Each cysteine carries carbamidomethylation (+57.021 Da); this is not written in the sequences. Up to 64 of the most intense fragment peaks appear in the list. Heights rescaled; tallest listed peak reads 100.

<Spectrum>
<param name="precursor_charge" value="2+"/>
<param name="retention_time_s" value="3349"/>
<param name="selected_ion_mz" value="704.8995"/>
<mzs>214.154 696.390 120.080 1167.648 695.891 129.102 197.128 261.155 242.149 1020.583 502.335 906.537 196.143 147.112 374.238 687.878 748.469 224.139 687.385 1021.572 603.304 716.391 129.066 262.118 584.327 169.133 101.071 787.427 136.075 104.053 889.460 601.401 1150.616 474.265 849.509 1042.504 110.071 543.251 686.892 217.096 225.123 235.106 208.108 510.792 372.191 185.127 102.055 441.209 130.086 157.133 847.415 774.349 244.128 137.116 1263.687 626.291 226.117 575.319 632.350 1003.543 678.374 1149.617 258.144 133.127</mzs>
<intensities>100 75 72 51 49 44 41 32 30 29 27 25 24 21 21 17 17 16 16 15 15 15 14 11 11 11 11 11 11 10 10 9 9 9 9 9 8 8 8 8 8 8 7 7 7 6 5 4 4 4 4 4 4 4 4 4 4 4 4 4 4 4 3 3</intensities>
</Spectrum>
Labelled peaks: 147.112: y1 +K | 261.155: y2 +N | 374.238: y3 +L | 502.335: y4 +K | 601.401: y5 +V | 748.469: y6 +F | 849.509: y7 +T | 906.537: y8 +G | 1020.583: y9 +N | 510.792: y9++ | 1167.648: y10 +F | 584.327: y10++ | 242.149: b2 +QI | 129.102: y1-H2O | 130.086: y1-NH3 | 244.128: y2-NH3 | 1150.616: y10-NH3 | 575.319: y10-H2O++ | 632.350: y11-NH3++ | 224.139: b2-H2O | 225.123: b2-NH3 | 372.191: b3-NH3 | 543.251: b5-NH3 | 889.460: b8-H2O | 101.071: a1 | 214.154: a2 | 695.891: p-H2O++ | 696.390: p-NH3++ | 262.118: internal-FN | 120.080: imm. F
Call: QIFNGTFVKLNK (0.99)
Monoisotopic mass: 1407.7874 Da | Cleavages seen: 10 of 11 | Protein match: Large ribosomal subunit protein uL30 (RPL7, P18124) | Species: Homo sapiens

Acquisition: Sample: Homo sapiens. Protease: trypsin. Which fragmentation method? HCD.